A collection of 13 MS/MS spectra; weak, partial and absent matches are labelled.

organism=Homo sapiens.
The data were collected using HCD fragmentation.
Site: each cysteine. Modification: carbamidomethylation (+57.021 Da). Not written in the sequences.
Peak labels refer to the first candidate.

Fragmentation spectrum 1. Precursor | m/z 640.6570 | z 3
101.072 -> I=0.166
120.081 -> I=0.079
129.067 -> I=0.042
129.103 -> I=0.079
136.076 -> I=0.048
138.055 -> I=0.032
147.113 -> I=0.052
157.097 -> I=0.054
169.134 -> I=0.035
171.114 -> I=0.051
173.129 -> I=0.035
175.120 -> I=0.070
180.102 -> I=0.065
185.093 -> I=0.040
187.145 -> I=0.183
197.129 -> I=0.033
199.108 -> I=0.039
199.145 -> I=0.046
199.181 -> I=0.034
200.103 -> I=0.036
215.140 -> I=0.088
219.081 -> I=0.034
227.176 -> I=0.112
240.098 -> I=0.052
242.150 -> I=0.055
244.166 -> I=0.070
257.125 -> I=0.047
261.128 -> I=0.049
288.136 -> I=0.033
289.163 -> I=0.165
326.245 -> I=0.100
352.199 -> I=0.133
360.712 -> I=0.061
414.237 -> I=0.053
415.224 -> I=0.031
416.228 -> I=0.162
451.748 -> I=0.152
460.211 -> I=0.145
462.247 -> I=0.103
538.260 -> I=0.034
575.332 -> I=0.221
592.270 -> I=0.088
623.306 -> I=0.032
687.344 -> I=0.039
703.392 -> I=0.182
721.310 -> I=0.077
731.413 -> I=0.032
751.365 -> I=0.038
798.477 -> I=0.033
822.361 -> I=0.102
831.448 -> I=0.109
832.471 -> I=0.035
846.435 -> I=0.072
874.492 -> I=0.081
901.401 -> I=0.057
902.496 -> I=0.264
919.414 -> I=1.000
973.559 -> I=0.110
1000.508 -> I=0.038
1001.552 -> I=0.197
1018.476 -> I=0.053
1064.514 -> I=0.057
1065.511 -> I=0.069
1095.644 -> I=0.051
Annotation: y8 (919.41), b5 (575.33), b9 (1001.55), b6 (703.39), imm. Q (101.07), y2 (289.16), b7++ (416.23), b8++ (451.75), y8++ (460.21), b6++ (352.20), a9 (973.56), b7 (831.45), b4 (462.25), y7 (822.36), y5 (592.27), imm. F (120.08), y6 (721.31), y1 (175.12), y8-H2O (901.40), internal-LQ (242.15), y9 (1018.48), internal-AV (171.11), internal-QQ (257.13), internal-PT (199.11), internal-QA (200.10), internal-VP-CO (169.13), internal-VP (197.13)
Rank 1: RFSALQQAVPTESTDNR, probability 99%
Formula: C80H130N26O29 | Cleavages seen: 11 of 16 | From protein: Eukaryotic translation initiation factor 4 gamma 1 (EIF4G1, Q04637) | Precursor neutral mass: 1918.949 Da

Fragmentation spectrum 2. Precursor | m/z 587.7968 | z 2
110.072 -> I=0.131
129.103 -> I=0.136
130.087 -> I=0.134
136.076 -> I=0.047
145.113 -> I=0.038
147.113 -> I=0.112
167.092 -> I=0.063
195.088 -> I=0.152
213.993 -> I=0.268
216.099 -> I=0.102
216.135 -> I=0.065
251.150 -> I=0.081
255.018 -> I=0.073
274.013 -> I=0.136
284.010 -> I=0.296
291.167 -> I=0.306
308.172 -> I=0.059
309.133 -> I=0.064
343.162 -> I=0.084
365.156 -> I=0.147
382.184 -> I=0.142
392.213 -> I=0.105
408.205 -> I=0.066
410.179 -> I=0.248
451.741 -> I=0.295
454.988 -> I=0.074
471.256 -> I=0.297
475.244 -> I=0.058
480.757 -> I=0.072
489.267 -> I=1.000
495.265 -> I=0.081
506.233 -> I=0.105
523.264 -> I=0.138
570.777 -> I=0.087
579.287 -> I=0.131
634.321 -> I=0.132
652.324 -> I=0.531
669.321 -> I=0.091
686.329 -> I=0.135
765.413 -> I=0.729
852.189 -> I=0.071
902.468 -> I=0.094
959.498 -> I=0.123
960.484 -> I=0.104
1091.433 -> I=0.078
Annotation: y5 (489.27), y7 (765.41), y6 (652.32), y3 (291.17), y5-H2O (471.26), y8++ (451.74), b4 (410.18), internal-GH (195.09), a4 (382.18), b5 (523.26), y1-H2O (129.10), b6 (686.33), y1-NH3 (130.09), y6-H2O (634.32), imm. H (110.07), parent-NH3++ (579.29), y9 (959.50), y1 (147.11), b5-NH3 (506.23), y4 (392.21), b2 (216.10), y8 (902.47), internal-PTGS (343.16), internal-HL (251.15), a5 (495.27), y2-H2O (216.14), internal-NGH (309.13), internal-GH-CO (167.09), internal-GHL (308.17), imm. Y (136.08)
Rank 1: TNGHLYPTGSK, probability 99%
Formula: C51H79N15O17 | Cleavages seen: 8 of 10 | From protein: V-set and immunoglobulin domain-containing protein 2 (VSIG2, Q96IQ7) | Precursor neutral mass: 1173.579 Da

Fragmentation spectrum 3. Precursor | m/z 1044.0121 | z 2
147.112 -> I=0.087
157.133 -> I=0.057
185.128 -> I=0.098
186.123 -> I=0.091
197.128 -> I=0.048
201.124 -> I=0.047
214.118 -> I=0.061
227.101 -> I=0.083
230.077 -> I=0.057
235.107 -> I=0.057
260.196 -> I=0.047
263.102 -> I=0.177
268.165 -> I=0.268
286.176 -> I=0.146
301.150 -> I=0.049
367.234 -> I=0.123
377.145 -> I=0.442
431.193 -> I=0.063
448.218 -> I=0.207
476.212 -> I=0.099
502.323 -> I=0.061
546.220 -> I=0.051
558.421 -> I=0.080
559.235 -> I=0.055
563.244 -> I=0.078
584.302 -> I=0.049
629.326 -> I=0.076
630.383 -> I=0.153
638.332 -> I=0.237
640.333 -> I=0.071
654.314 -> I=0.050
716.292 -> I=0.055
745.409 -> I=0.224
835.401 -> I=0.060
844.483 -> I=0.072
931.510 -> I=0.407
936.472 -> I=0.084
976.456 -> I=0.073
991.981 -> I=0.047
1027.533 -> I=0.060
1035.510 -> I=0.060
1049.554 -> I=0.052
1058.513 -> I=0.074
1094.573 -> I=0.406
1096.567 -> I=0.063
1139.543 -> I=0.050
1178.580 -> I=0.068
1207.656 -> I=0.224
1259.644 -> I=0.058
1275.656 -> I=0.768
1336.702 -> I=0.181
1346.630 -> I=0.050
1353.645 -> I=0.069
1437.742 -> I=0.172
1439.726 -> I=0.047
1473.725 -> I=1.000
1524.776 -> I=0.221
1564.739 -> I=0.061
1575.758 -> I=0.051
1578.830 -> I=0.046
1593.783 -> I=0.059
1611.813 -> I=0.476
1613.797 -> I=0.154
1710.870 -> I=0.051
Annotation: y14 (1611.81), b3 (377.15), y8 (931.51), y9 (1094.57), y10 (1207.66), y6 (745.41), y13 (1524.78), a4 (448.22), y11 (1336.70), b2 (263.10), y12 (1437.74), y5 (630.38), b4 (476.21), internal-NV-CO (186.12), y1 (147.11), b5 (563.24), y7 (844.48), y4 (502.32), internal-NV (214.12), parent-NH3++ (1035.51), y14-H2O (1593.78), a2 (235.11), internal-DN (230.08), y15 (1710.87), b5-NH3 (546.22), internal-NVS (301.15), y2 (260.20)
Rank 1: FDNVSSTELYSVDQELLK, probability 99%
Formula: C92H143N21O34 | Cleavages seen: 15 of 17 | From protein: La-related protein 1 (LARP1, Q6PKG0) | Precursor neutral mass: 2086.010 Da

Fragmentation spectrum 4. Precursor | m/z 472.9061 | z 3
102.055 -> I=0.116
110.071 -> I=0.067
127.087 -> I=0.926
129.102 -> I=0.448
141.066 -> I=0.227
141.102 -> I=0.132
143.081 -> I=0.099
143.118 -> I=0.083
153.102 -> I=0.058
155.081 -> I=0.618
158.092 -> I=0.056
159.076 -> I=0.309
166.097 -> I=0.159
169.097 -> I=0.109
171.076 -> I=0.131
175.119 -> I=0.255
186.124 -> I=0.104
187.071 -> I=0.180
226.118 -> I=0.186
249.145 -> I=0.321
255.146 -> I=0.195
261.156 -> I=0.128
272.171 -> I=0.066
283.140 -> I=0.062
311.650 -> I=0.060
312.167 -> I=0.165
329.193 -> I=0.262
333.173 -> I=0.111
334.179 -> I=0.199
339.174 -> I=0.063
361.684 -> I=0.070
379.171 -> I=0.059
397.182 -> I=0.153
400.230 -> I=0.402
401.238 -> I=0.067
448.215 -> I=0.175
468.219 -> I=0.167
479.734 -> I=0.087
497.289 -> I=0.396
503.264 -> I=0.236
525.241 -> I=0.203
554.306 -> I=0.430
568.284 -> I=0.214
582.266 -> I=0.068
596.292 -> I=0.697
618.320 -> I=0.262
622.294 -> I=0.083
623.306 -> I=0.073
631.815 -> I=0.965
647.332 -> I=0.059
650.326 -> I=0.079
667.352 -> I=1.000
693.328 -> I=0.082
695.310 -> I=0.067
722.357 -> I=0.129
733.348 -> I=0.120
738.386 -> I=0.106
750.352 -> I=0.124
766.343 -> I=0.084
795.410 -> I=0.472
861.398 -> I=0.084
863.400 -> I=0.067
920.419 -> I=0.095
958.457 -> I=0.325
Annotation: a2 (127.09), b2 (155.08), y3 (329.19), y1 (175.12), y2-NH3 (255.15), b3 (226.12), y3-NH3 (312.17), y13-NH3++ (623.31), imm. H (110.07), y2 (272.17), b4 (283.14), y1-NH3 (158.09)
Rank 1: GPAGVPGMQGVHGPR, probability 90%
Formula: C60H97N21O17S | Cleavages seen: 6 of 14 | Precursor neutral mass: 1415.696 Da

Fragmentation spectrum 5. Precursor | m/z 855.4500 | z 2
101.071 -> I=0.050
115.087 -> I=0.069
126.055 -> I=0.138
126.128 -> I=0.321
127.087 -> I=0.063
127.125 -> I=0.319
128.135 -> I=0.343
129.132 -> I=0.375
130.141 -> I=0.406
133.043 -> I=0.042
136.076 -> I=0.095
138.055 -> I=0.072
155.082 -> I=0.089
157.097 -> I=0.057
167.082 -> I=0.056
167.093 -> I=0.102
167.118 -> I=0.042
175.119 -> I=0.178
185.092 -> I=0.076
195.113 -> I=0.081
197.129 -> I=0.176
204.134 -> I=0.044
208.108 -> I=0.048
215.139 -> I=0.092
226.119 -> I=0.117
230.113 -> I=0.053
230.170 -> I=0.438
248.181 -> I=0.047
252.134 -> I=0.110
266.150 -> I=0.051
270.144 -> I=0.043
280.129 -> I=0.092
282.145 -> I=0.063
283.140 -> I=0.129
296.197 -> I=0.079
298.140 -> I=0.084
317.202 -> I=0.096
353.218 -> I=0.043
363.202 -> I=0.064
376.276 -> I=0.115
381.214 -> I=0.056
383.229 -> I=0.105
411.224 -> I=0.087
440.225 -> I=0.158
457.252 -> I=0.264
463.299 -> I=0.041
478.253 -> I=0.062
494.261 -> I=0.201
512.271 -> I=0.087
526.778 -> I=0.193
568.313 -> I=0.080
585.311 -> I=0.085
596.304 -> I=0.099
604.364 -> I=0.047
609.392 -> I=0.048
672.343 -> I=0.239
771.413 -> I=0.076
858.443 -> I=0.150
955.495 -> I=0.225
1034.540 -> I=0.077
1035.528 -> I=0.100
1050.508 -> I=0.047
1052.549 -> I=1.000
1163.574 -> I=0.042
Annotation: y11 (1052.55), y4 (457.25), y7 (672.34), y10 (955.50), y11++ (526.78), y1 (175.12), y4-NH3 (440.23), y9 (858.44), internal-PGQ (283.14), internal-GAP (226.12), y11-NH3 (1035.53), b4-H2O (411.22), b5-H2O (512.27), y6 (585.31), b3-H2O (298.14), y11-H2O (1034.54), y8 (771.41), internal-PPS (282.15), y10++ (478.25), internal-PPSV (381.21), imm. Q (101.07), y12-NH3 (1163.57)
Rank 1: Q[Deamidated]SVLTQPPSVSGAPGQR, probability 50%; QSVLTQPPSVSGAPGQR at M+1, probability 40%
Precursor neutral mass: 1708.885 Da

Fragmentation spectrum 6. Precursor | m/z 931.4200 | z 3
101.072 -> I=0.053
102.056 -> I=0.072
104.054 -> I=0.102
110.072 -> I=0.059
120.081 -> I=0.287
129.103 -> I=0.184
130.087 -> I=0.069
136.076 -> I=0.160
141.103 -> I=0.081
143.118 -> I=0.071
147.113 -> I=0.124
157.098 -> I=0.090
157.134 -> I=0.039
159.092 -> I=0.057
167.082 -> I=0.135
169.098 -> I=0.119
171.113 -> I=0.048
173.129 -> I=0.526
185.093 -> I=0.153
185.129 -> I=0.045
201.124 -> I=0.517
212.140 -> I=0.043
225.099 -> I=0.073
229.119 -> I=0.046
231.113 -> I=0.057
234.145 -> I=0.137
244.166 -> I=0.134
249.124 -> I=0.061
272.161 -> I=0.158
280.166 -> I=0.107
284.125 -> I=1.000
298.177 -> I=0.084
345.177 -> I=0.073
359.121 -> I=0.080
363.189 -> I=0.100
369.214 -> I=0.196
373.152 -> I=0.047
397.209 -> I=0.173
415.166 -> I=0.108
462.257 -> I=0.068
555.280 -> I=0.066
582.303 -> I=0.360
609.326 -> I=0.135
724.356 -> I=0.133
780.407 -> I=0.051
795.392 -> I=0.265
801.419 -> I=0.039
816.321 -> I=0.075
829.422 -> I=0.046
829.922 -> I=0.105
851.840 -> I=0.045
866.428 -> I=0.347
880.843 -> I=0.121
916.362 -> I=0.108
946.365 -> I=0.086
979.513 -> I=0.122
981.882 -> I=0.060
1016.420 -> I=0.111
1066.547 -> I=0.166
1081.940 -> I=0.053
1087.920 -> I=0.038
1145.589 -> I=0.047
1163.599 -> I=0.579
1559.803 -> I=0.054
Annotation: internal-PAD (284.13), y11 (1163.60), y11++ (582.30), y8 (866.43), imm. F (120.08), y7 (795.39), internal-PSLA (369.21), y1-H2O (129.10), internal-PADL (397.21), y10 (1066.55), internal-SLA (272.16), y2 (234.15), y5 (609.33), y6 (724.36), y1 (147.11), y9 (979.51), internal-MPAD (415.17), internal-LPS-H2O (280.17), imm. M (104.05), y3 (363.19), internal-LPS (298.18), internal-END (359.12), y3-H2O (345.18), imm. E (102.06), y1-NH3 (130.09), y4 (462.26), internal-PSLAAD (555.28), y15 (1559.80), y15++ (780.41), y11-H2O (1145.59)
Rank 1: [Acetyl]-CIAEVENDEMPADLPSLAADFVESK, probability 90%
Formula: C119H186N28O45S2 | Cleavages seen: 12 of 24 | From protein: Albumin (ALB, P02768) | Precursor neutral mass: 2791.238 Da

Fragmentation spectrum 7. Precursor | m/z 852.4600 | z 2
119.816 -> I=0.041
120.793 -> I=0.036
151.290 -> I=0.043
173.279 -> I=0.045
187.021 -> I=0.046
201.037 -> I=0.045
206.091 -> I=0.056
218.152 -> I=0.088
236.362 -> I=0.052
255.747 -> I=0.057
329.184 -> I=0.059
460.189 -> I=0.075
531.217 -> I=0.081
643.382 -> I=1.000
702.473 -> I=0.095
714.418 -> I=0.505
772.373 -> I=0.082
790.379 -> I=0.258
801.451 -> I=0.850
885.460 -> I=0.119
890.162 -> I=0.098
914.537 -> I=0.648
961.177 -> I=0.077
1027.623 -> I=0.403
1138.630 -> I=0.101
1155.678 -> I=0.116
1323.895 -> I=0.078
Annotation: y6 (643.38), y8 (801.45), y9 (914.54), y7 (714.42), y10 (1027.62), b8 (790.38), b9-H2O (885.46), y11 (1155.68), y2 (218.15), b8-H2O (772.37), b5-H2O (460.19), y3-NH3 (329.18)
Rank 1: ATMSSAQLISAPSLQAK, probability 90%
Formula: C72H126N20O25S | Cleavages seen: 7 of 16 | From protein: Transcriptional enhancer factor TEF-4 (TEAD2, Q15562) | Precursor neutral mass: 1702.905 Da

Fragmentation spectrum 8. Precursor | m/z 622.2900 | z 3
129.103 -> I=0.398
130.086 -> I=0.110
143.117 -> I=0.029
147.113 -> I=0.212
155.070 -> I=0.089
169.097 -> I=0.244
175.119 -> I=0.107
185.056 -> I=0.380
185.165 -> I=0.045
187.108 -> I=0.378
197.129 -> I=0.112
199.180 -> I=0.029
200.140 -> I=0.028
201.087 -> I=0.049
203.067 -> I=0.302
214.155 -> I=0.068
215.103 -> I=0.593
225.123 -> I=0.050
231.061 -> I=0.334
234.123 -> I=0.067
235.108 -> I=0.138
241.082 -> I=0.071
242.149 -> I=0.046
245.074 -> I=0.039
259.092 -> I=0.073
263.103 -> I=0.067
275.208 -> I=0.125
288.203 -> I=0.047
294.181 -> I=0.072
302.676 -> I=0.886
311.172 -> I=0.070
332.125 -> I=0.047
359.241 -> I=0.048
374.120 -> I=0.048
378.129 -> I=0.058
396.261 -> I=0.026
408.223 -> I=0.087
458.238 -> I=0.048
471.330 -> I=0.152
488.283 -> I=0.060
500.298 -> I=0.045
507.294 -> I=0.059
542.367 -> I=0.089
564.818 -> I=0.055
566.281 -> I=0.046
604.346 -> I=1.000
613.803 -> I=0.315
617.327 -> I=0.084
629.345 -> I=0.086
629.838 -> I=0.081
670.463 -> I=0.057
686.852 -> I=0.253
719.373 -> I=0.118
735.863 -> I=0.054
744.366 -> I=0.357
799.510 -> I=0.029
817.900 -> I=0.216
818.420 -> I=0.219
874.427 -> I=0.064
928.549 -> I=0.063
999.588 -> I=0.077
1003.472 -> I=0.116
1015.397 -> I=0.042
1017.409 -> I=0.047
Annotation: y1-H2O (129.10), y13++ (744.37), b2 (231.06), a2 (203.07), y12++ (686.85), y14++ (817.90), y1 (147.11), y4 (471.33), y2 (275.21), y1-NH3 (130.09), y5 (542.37), y11++ (629.35), y9 (999.59), y8 (928.55), b3 (378.13), y6 (670.46), y10++ (564.82), internal-DEE (374.12), y9++ (500.30), y7 (799.51), internal-KAPV (396.26)
Rank 1: DDFDDEEAEEKAPVKK, probability 90%
Formula: C79H121N19O33 | Cleavages seen: 13 of 15 | From protein: Nucleophosmin (NPM1, P06748) | Precursor neutral mass: 1863.848 Da

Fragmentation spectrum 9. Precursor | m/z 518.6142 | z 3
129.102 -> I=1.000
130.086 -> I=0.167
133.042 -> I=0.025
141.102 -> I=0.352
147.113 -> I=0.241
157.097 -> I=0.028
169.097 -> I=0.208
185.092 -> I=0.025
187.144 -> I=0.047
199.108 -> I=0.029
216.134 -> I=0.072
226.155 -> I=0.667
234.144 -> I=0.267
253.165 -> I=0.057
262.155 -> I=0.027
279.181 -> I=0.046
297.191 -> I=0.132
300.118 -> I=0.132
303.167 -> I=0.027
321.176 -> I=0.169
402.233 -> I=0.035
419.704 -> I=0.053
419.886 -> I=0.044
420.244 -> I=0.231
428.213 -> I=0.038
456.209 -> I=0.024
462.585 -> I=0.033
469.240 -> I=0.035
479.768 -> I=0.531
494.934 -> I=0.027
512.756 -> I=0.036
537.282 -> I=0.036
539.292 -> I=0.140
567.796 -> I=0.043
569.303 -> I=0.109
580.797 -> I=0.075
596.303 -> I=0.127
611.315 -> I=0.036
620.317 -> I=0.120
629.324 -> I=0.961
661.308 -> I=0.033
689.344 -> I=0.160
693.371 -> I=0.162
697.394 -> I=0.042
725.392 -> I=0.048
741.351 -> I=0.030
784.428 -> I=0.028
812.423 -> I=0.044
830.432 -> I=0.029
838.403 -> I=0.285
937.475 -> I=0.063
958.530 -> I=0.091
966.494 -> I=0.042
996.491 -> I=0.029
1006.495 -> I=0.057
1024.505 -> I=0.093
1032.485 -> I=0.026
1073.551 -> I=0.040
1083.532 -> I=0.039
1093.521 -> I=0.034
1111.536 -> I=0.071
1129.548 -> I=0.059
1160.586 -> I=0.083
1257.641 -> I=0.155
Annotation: y1-H2O (129.10), y12++ (629.32), internal-PK (226.16), y9++ (479.77), a2 (141.10), y2 (234.14), y1 (147.11), y4 (420.24), b2 (169.10), y3 (321.18), y1-NH3 (130.09), y13++ (693.37), y7 (689.34), y12 (1257.64), b3 (297.19), internal-PSD (300.12), b6 (596.30), y12-H2O++ (620.32), internal-PSDLR (569.30), y9 (958.53), y11 (1160.59), y11++ (580.80), y2-H2O (216.13), b3-H2O (279.18), y12+++ (419.89), b11++ (567.80), y10 (1073.55), internal-KPSD (428.21), y10++ (537.28), y4-H2O (402.23), y13+++ (462.59), internal-PS-CO (157.10), y14+++ (494.93), y3-H2O (303.17), internal-PS (185.09), internal-PGDVS (456.21)
Rank 1: APKPSDLRPGDVSSK, probability 99%
Formula: C66H112N20O23 | Cleavages seen: 11 of 14 | From protein: Caldesmon (CALD1, Q05682) | Precursor neutral mass: 1552.821 Da

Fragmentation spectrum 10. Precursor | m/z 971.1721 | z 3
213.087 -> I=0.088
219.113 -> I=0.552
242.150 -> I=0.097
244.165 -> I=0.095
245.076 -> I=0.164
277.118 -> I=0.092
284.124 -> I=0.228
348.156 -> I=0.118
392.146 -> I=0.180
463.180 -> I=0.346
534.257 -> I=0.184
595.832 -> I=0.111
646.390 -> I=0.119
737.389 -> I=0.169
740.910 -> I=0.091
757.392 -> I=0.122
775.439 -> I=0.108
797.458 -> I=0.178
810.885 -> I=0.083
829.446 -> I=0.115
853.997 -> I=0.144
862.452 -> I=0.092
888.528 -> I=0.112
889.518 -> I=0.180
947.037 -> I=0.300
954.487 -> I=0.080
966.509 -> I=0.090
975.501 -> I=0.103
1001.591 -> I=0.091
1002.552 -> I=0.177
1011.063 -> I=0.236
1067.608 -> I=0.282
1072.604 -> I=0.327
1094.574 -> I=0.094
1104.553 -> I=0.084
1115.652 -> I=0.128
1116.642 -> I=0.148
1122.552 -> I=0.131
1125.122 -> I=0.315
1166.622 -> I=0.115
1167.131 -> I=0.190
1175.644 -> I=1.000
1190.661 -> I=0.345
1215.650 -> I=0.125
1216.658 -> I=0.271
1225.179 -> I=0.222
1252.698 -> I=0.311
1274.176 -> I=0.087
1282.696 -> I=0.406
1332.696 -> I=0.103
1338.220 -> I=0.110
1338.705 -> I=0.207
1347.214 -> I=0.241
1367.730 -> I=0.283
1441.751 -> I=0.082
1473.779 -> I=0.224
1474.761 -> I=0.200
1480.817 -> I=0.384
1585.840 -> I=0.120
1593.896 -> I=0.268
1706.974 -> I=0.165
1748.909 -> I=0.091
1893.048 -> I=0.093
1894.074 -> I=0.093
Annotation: y20++ (1175.64), b2 (219.11), y22++ (1282.70), y13 (1480.82), b4 (463.18), y19++ (1125.12), y11 (1252.70), y16++ (947.04), y12 (1367.73), y18++ (1067.61), y21-NH3++ (1216.66), y14 (1593.90), y23++ (1347.21), y17++ (1011.06), y21++ (1225.18), y23-NH3++ (1338.71), y20-NH3++ (1167.13), internal-FEN[Deamidated] (392.15), y14++ (797.46), y17-NH3++ (1002.55), y15 (1706.97), internal-EN[Deamidated] (245.08), y15++ (854.00), y10 (1115.65), y6 (646.39), b3 (348.16), y23-H2O++ (1338.22), y7 (775.44), internal-LQ (242.15), y16 (1893.05), internal-FE (277.12), y13++ (740.91), y9 (1001.59), y22-NH3++ (1274.18)
Rank 1: AFEN[Deamidated]VTDLQWLILDHNLLENSKIKG, probability 90%
Formula: C132H207N33O41 | Cleavages seen: 17 of 24 | From protein: Lumican (LUM, P51884) | Precursor neutral mass: 2910.494 Da

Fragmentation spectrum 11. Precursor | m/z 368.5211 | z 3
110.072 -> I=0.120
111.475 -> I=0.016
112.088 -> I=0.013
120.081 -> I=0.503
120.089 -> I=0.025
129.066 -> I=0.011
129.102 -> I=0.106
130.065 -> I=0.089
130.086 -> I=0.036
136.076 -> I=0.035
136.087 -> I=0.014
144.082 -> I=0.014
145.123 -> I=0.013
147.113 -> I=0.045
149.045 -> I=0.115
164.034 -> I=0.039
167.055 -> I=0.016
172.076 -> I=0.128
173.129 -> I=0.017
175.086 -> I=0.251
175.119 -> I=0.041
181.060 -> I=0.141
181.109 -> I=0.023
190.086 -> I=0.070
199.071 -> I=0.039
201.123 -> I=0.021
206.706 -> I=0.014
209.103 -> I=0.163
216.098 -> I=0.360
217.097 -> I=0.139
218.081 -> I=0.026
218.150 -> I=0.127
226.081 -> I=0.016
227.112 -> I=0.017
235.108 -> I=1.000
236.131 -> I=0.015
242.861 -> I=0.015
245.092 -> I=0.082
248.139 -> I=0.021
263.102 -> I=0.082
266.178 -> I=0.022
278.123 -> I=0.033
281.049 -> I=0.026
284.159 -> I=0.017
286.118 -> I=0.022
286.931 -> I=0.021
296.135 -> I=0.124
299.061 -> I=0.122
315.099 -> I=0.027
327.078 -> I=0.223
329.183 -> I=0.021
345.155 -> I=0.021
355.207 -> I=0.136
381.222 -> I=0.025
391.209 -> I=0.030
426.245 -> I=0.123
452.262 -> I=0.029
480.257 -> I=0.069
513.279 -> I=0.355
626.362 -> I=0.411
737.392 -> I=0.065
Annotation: a2 (235.11), imm. F (120.08), y6 (626.36), internal-SQ (216.10), y5 (513.28), internal-AH (209.10), y3 (355.21), y2 (218.15), internal-SAH (296.14), y4 (426.25), imm. H (110.07), y1-H2O (129.10), b2 (263.10), b2-H2O (245.09), y7-NH3 (737.39), y1 (147.11), y1-NH3 (130.09), internal-SAH-H2O (278.12), internal-AH-CO (181.11), y5-H2O++ (248.14), internal-SQL (329.18), y2-NH3 (201.12)
Rank 1: N[Deamidated]FSQLSAHAK, probability 95%
Formula: C48H74N14O16 | Cleavages seen: 7 of 9 | From protein: Zinc finger protein 562 (ZNF562, Q6V9R5) | Precursor neutral mass: 1102.541 Da

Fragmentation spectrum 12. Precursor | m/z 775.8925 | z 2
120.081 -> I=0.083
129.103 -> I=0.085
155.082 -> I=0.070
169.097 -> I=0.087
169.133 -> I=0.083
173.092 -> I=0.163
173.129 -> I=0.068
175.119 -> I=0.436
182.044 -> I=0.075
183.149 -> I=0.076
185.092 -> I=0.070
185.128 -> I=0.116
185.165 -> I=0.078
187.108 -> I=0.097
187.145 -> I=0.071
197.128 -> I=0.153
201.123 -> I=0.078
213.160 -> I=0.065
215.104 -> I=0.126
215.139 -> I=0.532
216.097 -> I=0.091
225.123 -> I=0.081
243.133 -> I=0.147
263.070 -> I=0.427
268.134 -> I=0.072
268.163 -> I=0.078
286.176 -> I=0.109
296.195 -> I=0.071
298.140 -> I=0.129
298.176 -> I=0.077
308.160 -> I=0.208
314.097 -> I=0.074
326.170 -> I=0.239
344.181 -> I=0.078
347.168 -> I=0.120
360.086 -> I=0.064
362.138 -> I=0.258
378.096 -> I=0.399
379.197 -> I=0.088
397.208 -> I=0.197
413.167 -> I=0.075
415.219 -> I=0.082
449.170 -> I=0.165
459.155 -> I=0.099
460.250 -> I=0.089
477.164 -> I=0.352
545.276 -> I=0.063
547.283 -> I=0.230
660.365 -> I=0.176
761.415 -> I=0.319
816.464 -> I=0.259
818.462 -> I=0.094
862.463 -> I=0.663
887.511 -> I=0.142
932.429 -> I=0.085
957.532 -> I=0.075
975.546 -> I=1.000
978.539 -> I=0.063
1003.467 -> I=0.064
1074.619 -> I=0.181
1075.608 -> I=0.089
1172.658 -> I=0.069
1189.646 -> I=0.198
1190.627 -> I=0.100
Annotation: y9 (975.55), y8 (862.46), internal-LT (215.14), y1 (175.12), internal-DM[Oxidation] (263.07), internal-DM[Oxidation]D (378.10), b4 (477.16), y7 (761.42), b3 (362.14), y5 (547.28), y11 (1189.65), y10 (1074.62), y6 (660.37), a4 (449.17), internal-LT-H2O (197.13), b3-CH4SO (298.14), b2 (215.10), y3 (347.17), b4-H2O (459.16), a2 (187.11), y4 (460.25), internal-VL-CO (185.17), internal-LS (201.12), b4-CH4SO (413.17), y9-H2O (957.53), internal-LT-CO (187.15), internal-LS-CO (173.13), internal-VL (213.16)
Rank 1: VDM[Oxidation]DVLTTLSLGDR, probability 99%
Formula: C64H111N17O25S | Cleavages seen: 11 of 13 | From protein: Collagen alpha-2(VI) chain (COL6A2, P12110) | Precursor neutral mass: 1549.770 Da

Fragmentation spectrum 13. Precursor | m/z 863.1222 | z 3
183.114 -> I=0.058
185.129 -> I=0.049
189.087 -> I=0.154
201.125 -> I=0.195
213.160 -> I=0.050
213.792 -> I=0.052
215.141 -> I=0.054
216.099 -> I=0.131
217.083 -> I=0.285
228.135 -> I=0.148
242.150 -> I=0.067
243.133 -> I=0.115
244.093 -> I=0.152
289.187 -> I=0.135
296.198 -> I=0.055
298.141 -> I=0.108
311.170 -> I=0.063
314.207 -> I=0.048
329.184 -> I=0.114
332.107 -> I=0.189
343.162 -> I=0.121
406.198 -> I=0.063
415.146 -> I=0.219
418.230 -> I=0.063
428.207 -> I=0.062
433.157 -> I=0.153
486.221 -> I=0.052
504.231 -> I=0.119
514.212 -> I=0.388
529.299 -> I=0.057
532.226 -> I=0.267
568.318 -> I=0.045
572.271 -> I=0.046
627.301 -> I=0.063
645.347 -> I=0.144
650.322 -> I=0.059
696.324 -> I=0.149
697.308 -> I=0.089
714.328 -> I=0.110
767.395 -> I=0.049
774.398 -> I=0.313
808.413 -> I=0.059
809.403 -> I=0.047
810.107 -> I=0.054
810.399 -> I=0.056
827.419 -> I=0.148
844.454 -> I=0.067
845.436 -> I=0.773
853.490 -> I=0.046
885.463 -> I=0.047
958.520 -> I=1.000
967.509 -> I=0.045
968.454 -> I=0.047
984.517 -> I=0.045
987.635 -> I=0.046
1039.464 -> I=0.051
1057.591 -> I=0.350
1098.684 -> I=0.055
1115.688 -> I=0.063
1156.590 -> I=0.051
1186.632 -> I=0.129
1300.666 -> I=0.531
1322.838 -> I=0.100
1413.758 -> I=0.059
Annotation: b9 (958.52), b8 (845.44), y12 (1300.67), b5-H2O (514.21), y10 (1057.59), y7 (774.40), b2 (217.08), b5 (532.23), b4-H2O (415.15), y2-NH3 (201.13), b3 (332.11), a2 (189.09), b4 (433.16), internal-NE (244.09), b8-H2O (827.42), internal-LN (228.14), y3 (289.19), internal-NT (216.10), y11 (1186.63), internal-NEV (343.16), a5 (504.23), internal-LE (243.13), internal-LNT (329.18), b7-H2O (714.33), y4 (418.23), internal-LNT-H2O (311.17), b6-H2O (627.30), y13 (1413.76), y10++ (529.30), internal-TVI-H2O (296.20), internal-TI (215.14), internal-ENLE (486.22), internal-VI (213.16), internal-IA (185.13), internal-TVI (314.21)
Rank 1: SEDTVISILNTINEVIAENLEAAK at M+1, probability 90%
Formula: C111H188N28O42 | Cleavages seen: 13 of 23 | From protein: Catenin delta-1 (CTNND1, O60716) | Precursor neutral mass: 2586.345 Da (M+1 peak)